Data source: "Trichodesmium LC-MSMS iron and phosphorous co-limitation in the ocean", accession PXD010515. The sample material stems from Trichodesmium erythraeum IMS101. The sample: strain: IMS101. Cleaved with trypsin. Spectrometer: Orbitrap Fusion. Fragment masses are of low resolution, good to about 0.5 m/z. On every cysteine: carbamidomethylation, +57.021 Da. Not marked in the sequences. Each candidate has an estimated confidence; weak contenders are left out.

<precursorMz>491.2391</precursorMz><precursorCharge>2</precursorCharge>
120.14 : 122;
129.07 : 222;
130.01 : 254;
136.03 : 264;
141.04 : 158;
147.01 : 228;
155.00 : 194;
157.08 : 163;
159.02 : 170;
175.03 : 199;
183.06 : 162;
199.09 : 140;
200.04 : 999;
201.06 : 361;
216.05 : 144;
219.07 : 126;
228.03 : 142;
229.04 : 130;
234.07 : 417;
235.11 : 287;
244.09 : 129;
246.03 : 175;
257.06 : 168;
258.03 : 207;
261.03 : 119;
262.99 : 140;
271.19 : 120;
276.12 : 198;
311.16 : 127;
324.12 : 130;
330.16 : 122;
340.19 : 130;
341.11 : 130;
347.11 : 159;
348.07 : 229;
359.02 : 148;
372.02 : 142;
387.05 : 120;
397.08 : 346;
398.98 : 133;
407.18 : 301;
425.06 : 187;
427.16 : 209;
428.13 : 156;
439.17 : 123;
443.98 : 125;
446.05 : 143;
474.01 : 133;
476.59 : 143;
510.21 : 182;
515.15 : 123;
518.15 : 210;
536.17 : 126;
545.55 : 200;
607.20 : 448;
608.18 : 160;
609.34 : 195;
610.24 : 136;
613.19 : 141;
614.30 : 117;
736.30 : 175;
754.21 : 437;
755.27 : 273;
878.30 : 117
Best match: NIFAEMEK
Probability correct: 0.99
PTMs: none; Molecular formula: C43H68N10O14S; Calculated mass: 980.4637 Da; Mass error: -0.1 ppm; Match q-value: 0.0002; Protein match: NAD/GMP synthase domain-containing protein (Tery_4689, Q10VS1); Position in protein: 11-18; Species: Trichodesmium erythraeum
Fragment ions:
120.14 : 122 "imm. F";
129.07 : 222 "y1-H2O";
130.01 : 254 "y1-NH3";
136.03 : 264 "?";
141.04 : 158 "?";
147.01 : 228 "y1";
155.00 : 194 "?";
157.08 : 163 "?";
159.02 : 170 "?";
175.03 : 199 "?";
183.06 : 162 "?";
199.09 : 140 "?";
200.04 : 999 "a2";
201.06 : 361 "?";
216.05 : 144 "?";
219.07 : 126 "?";
228.03 : 142 "b2";
229.04 : 130 "?";
234.07 : 417 "?";
235.11 : 287 "?";
244.09 : 129 "?";
246.03 : 175 "?";
257.06 : 168 "?";
258.03 : 207 "y2-H2O";
261.03 : 119 "?";
262.99 : 140 "?";
271.19 : 120 "?";
276.12 : 198 "y2";
311.16 : 127 "?";
324.12 : 130 "?";
330.16 : 122 "?";
340.19 : 130 "?";
341.11 : 130 "?";
347.11 : 159 "a3";
348.07 : 229 "?";
359.02 : 148 "?";
372.02 : 142 "?";
387.05 : 120 "?";
397.08 : 346 "?";
398.98 : 133 "?";
407.18 : 301 "y3";
425.06 : 187 "?";
427.16 : 209 "?";
428.13 : 156 "?";
439.17 : 123 "?";
443.98 : 125 "?";
446.05 : 143 "?";
474.01 : 133 "?";
476.59 : 143 "?";
510.21 : 182 "?";
515.15 : 123 "?";
518.15 : 210 "y4-H2O";
536.17 : 126 "y4";
545.55 : 200 "?";
607.20 : 448 "y5";
608.18 : 160 "y5 13C";
609.34 : 195 "?";
610.24 : 136 "?";
613.19 : 141 "?";
614.30 : 117 "?";
736.30 : 175 "y6-H2O";
754.21 : 437 "y6";
755.27 : 273 "y6 13C";
878.30 : 117 "?"